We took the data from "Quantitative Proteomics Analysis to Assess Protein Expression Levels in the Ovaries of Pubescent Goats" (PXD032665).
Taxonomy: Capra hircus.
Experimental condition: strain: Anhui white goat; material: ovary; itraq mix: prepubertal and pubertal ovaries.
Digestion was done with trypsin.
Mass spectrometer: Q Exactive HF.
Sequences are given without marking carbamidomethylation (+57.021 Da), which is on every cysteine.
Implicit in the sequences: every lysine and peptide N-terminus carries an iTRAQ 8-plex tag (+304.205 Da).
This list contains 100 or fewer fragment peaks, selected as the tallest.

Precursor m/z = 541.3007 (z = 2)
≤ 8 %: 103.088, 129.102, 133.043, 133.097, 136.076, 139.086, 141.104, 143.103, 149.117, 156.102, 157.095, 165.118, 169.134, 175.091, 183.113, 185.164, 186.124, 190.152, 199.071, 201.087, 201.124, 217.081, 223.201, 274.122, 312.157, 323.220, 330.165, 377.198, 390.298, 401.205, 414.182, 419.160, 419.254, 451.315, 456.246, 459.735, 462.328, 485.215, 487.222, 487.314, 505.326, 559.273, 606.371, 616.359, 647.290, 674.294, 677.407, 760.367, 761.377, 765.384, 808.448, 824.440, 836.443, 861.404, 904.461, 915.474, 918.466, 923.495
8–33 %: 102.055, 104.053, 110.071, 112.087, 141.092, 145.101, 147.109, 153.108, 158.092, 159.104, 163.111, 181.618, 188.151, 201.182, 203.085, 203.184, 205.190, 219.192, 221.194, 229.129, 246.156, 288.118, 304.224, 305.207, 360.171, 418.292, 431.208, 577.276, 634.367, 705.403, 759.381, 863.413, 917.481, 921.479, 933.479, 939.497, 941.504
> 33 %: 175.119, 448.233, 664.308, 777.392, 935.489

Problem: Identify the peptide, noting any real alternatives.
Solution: LSEAMAR [98%]

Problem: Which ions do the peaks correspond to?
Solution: y1 175.119; y2 246.156; y3 377.198; y4 448.233; y5 577.276; y6 664.308; b1 418.292; b2 505.326; b3 634.367; b4 705.403; b5 836.443; y1-NH3 158.092; y2-NH3 229.129; y3-NH3 360.171; y4-NH3 431.208; y5-H2O 559.273; y6-NH3 647.290; b2-H2O 487.314; b3-H2O 616.359; a1 390.298; a3 606.371; a5 808.448; int(AMA) 274.122; int(SEA) 288.118; int(SEAM) 419.160; imm E 102.055; imm M 104.053; imm R-NH3 112.087

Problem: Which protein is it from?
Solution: DNA replication licensing factor MCM6 (A0A8C2NDS4), residues 627 to 633; it is shared, with other genes numbering 4.